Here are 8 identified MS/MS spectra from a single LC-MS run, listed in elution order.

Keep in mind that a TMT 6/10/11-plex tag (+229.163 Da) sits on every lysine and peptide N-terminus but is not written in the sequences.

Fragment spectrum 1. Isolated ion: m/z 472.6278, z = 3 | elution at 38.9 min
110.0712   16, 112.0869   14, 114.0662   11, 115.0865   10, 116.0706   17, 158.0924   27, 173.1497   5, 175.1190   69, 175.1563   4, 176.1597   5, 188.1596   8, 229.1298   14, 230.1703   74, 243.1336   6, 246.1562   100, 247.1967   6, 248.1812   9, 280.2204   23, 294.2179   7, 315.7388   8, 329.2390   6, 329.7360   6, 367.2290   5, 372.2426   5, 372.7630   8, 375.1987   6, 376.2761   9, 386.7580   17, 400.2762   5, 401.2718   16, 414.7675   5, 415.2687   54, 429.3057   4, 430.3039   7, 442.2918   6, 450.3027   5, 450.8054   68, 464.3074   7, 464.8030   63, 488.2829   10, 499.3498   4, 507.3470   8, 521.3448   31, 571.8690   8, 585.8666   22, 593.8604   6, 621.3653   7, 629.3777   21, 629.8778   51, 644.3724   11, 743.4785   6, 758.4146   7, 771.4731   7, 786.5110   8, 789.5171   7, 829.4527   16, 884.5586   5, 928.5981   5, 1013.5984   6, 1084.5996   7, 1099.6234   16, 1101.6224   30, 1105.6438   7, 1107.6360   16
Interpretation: KANGVLEAR [high, 99%]
Elemental formula: C56[13C]8H112N16[15N]2O17
Mass error: -3.3 ppm
Explained peaks:
immonium R-NH3	112.0869
y1-NH3+	158.0924
y1+	175.1190
y2-NH3+	229.1298
cleaved tag	230.1703
internal LE	243.1336
y2+	246.1562
b1++	294.2179
b2++	329.7360
y3+	375.1987
b3++	386.7580
b4++	415.2687
b5++	464.8030
y4+	488.2829
b6++	521.3448
b7++	585.8666
y6+	644.3724
y7+	758.4146
y8+	829.4527
b5+	928.5981

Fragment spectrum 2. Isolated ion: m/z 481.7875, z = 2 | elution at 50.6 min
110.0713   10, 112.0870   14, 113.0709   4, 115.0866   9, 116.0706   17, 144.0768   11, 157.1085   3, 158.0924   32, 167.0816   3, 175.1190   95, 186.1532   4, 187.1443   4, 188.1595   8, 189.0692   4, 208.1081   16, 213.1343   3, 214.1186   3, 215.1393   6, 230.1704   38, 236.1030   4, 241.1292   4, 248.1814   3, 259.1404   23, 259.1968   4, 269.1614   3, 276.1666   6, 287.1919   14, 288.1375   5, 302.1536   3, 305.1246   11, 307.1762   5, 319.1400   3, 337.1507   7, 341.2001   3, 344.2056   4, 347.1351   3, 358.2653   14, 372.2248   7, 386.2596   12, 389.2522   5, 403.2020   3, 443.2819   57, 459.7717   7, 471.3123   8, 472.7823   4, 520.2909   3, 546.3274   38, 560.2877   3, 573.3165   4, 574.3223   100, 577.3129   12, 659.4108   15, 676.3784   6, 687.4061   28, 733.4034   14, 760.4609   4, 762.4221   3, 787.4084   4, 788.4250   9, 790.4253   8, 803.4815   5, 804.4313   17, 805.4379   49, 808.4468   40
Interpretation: GVGMLTR [high, 99%]
Elemental formula: C38[13C]4H76N11[15N]O11S
Mass error: +2.4 ppm
Explained peaks:
immonium R-NH3	112.0870
y1-H2O+	157.1085
y1-NH3+	158.0924
y1+	175.1190
internal LT-CO	187.1443
internal GM	189.0692
internal LT	215.1393
cleaved tag	230.1704
y2-NH3+	259.1404
a1+	259.1968
y2+	276.1666
b1+	287.1919
internal VGM	288.1375
internal GML	302.1536
a2+	358.2653
y3-NH3+	372.2248
b2+	386.2596
y3+	389.2522
internal GMLT	403.2020
b3+	443.2819
precursor-H2O++	472.7823
y4+	520.2909
a4+	546.3274
y5-NH3+	560.2877
b4+	574.3223
y5+	577.3129
a5+	659.4108
y6+	676.3784
b5+	687.4061

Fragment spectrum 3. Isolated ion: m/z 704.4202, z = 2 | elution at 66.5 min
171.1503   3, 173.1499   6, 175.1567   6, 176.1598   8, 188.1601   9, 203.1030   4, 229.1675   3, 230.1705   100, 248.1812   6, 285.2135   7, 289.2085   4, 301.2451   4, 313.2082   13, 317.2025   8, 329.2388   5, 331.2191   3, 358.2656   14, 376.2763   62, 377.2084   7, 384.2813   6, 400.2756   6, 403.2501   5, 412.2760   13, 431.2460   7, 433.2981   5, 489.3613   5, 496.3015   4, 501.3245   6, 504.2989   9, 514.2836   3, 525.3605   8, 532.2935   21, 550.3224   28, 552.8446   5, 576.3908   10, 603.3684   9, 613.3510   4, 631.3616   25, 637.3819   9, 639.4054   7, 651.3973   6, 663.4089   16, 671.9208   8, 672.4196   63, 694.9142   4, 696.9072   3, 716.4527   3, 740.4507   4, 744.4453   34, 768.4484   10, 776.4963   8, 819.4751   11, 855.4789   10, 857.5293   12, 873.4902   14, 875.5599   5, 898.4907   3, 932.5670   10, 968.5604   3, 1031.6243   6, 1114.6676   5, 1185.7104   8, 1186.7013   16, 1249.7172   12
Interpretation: M[Oxidation]VLNESLK [fairly high, 90%]
Elemental formula: C56[13C]8H112N12[15N]2O18S
Mass error: +3.5 ppm
Explained peaks:
cleaved tag	230.1705
y1-H2O+	358.2656
y1+	376.2763
b1+	377.2084
b2-CH4SO+	412.2760
y2+	489.3613
b3-CH4SO+	525.3605
y3+	576.3908
b4-CH4SO+	639.4054
precursor-CH4SO++	672.4196
b5-CH4SO+	768.4484
y5+	819.4751
b6-CH4SO+	855.4789
y6+	932.5670
b7-CH4SO+	968.5604
y7+	1031.6243

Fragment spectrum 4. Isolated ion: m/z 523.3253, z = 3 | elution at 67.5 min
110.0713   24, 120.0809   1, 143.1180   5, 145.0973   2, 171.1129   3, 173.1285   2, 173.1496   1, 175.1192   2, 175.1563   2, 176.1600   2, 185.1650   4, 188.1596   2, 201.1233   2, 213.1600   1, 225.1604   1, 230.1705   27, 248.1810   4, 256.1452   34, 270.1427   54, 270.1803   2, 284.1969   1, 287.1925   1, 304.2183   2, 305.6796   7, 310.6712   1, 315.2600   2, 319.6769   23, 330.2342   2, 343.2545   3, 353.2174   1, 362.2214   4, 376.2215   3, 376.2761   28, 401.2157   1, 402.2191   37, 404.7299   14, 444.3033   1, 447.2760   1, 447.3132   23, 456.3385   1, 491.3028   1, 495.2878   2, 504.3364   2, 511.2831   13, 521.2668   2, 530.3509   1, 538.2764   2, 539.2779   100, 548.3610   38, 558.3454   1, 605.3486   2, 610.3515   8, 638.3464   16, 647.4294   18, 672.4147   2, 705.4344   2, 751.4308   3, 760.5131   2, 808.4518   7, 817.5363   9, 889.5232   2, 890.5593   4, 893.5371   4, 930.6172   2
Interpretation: GDHVIGIVTAK [high, 99%]
Elemental formula: C65[13C]8H124N16[15N]2O19
Mass error: +2.6 ppm
Explained peaks:
immonium H	110.0713
internal IG-CO	143.1180
internal IG	171.1129
internal VT-CO	173.1285
internal VI-CO	185.1650
internal VT	201.1233
internal VI	213.1600
cleaved tag	230.1705
b3++	270.1427
internal VIG	270.1803
internal IGI	284.1969
b1+	287.1925
b4-H2O++	310.6712
b4++	319.6769
b5++	376.2215
y1+	376.2761
b2+	402.2191
b6++	404.7299
y2+	447.3132
a3+	511.2831
b3-H2O+	521.2668
y3-H2O+	530.3509
b3+	539.2779
y3+	548.3610
a4+	610.3515
b4+	638.3464
y4+	647.4294
b5+	751.4308
y5+	760.5131
b6+	808.4518
y6+	817.5363
y7+	930.6172

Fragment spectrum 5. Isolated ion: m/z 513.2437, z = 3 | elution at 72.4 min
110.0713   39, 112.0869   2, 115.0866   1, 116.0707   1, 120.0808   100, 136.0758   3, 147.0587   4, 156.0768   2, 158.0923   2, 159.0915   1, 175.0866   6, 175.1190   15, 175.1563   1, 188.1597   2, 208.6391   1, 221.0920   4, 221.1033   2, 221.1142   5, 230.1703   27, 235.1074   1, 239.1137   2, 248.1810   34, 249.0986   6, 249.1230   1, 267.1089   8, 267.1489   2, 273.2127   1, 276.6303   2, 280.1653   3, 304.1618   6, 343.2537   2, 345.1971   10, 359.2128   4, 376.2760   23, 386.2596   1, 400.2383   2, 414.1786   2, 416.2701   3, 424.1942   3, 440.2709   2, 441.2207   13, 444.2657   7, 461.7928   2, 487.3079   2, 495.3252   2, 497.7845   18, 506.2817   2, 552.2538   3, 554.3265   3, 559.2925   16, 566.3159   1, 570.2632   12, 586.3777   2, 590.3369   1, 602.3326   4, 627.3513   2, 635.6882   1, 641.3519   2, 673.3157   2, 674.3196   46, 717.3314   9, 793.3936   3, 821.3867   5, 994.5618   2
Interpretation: DVDDFFEHER [high, 99%]
Elemental formula: C65[13C]4H97N16[15N]O23
Mass error: +2.9 ppm
Explained peaks:
immonium H	110.0713
immonium R-NH3	112.0869
immonium F	120.0808
y1-NH3+	158.0923
y1+	175.1190
y3++	221.1142
cleaved tag	230.1703
internal EH-CO	239.1137
internal EH-H2O	249.0986
internal EH	267.1089
y4-H2O++	276.6303
y2+	304.1618
b1+	345.1971
internal FEH	414.1786
a2+	416.2701
y3-NH3+	424.1942
y3+	441.2207
b2+	444.2657
y4-H2O+	552.2538
b3+	559.2925
y4+	570.2632
b4+	674.3196
y5+	717.3314
a5+	793.3936
b5+	821.3867

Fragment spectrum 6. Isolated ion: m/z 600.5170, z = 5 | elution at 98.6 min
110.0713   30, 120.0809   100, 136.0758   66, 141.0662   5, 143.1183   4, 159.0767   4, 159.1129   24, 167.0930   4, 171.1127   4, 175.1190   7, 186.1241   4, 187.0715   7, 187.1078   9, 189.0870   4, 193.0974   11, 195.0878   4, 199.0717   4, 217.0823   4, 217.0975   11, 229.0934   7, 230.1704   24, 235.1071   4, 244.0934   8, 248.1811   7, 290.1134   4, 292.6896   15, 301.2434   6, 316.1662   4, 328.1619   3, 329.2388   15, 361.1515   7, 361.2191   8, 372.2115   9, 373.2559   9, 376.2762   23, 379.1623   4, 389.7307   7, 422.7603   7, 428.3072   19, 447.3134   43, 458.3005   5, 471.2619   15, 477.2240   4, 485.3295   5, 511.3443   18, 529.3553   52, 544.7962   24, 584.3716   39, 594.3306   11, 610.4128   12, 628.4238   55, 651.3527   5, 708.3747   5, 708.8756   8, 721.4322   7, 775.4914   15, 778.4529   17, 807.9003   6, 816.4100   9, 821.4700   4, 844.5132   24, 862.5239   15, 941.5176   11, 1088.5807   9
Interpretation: VVTVFSVADGYSENNVFYGHHAK [high, 99%]
Elemental formula: C132[13C]8H206N32[15N]2O39
Mass error: +3.2 ppm
Explained peaks:
immonium H	110.0713
immonium F	120.0809
immonium Y	136.0758
internal VA-CO	143.1183
internal AD-CO	159.0767
internal SV-CO	159.1129
internal GH-CO	167.0930
internal VA	171.1127
internal AD	187.0715
internal SV	187.1078
internal SE-CO	189.0870
internal GH	195.0878
internal SE-H2O	199.0717
internal SE	217.0823
internal FS-H2O	217.0975
internal NN	229.0934
cleaved tag	230.1704
internal FS	235.1071
internal EN	244.0934
y3++	292.6896
a1+	301.2434
internal NNV	328.1619
b1+	329.2388
y4++	361.2191
y1+	376.2762
y5++	389.7307
b2+	428.3072
y2+	447.3134
y6++	471.2619
b3-H2O+	511.3443
b3+	529.3553
y7++	544.7962
y3+	584.3716
y8++	594.3306
b4-H2O+	610.4128
b4+	628.4238
y9++	651.3527
y10++	708.3747
y10++ 13C	708.8756
y4+	721.4322
b5+	775.4914
y5+	778.4529
y12-NH3++	807.9003
y12++	816.4100
b6-H2O+	844.5132
b6+	862.5239
y6+	941.5176
y7+	1088.5807

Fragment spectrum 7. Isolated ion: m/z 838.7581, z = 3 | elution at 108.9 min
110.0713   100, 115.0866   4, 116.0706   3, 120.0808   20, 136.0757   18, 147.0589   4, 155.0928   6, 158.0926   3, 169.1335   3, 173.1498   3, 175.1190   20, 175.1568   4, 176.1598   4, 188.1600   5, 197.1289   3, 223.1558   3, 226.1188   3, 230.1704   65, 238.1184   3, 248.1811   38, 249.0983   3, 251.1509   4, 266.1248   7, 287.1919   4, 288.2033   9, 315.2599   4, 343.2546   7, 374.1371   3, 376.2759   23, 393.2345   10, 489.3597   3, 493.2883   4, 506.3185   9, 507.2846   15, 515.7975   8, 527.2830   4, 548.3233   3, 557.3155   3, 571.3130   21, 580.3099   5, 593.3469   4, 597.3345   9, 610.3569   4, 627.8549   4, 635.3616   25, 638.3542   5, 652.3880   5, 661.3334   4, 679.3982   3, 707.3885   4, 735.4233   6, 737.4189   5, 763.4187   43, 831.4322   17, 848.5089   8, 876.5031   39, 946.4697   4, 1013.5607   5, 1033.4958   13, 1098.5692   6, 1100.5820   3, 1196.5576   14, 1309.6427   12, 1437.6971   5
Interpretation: YLEQLHQLYSDSFPM[Oxidation]ELR [high, 99%]
Elemental formula: C111[13C]4H173N26[15N]O34S
Mass error: +2.4 ppm
Explained peaks:
immonium H	110.0713
immonium F	120.0808
immonium Y	136.0757
y1-NH3+	158.0926
y1+	175.1190
internal LH-CO	223.1558
cleaved tag	230.1704
internal LH	251.1509
internal HQ	266.1248
y2+	288.2033
internal PM[Oxidation]E	374.1371
b1+	393.2345
b2+	506.3185
b6++	507.2846
b7++	571.3130
y5-CH4SO+	597.3345
b8++	627.8549
b3+	635.3616
y5+	661.3334
a4+	735.4233
b4+	763.4187
y7-CH4SO+	831.4322
a5+	848.5089
b5+	876.5031
y8-CH4SO+	946.4697
b6+	1013.5607
y9-CH4SO+	1033.4958
y10-CH4SO+	1196.5576
y11-CH4SO+	1309.6427
y12-CH4SO+	1437.6971

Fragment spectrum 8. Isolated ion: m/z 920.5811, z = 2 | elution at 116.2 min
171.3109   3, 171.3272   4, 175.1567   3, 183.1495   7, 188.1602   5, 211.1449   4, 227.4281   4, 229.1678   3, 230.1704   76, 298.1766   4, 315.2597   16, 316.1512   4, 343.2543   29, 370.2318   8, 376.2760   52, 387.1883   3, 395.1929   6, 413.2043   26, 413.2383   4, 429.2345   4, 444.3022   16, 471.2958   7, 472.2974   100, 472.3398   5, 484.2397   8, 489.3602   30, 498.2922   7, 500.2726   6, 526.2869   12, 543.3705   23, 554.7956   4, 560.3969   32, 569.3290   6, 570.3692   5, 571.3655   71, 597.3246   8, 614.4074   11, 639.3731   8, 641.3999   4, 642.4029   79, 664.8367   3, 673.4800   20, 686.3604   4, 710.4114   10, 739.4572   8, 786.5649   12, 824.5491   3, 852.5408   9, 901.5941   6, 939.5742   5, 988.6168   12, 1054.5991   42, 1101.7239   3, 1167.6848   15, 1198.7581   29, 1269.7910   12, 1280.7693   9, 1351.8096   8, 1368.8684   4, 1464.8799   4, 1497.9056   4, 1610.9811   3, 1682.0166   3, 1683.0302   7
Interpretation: LEVAPISDIIAIK [high, 99%]
Elemental formula: C80[13C]8H152N16[15N]2O23
Mass error: -0.6 ppm
Explained peaks:
internal PI-CO	183.1495
internal PI	211.1449
cleaved tag	230.1704
internal PIS	298.1766
a1+	315.2597
internal ISD	316.1512
b1+	343.2543
y1+	376.2760
internal PISD	413.2043
internal DIIA	413.2383
internal ISDI	429.2345
a2+	444.3022
b2+	472.2974
y2+	489.3602
internal PISDI	526.2869
a3+	543.3705
y3+	560.3969
b3+	571.3655
a4+	614.4074
internal PISDII	639.3731
b4+	642.4029
y4+	673.4800
b5+	739.4572
y5+	786.5649
a6+	824.5491
b6+	852.5408
y6+	901.5941
b7+	939.5742
y7+	988.6168
b8+	1054.5991
b9+	1167.6848
y9+	1198.7581
y10+	1269.7910
b10+	1280.7693
b11+	1351.8096
y11+	1368.8684
b12+	1464.8799
y12+	1497.9056

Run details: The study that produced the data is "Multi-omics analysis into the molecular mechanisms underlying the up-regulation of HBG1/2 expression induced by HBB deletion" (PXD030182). Sample origin: Homo sapiens. Digestion of the proteins employed trypsin. Acquired on LTQ Orbitrap with HCD.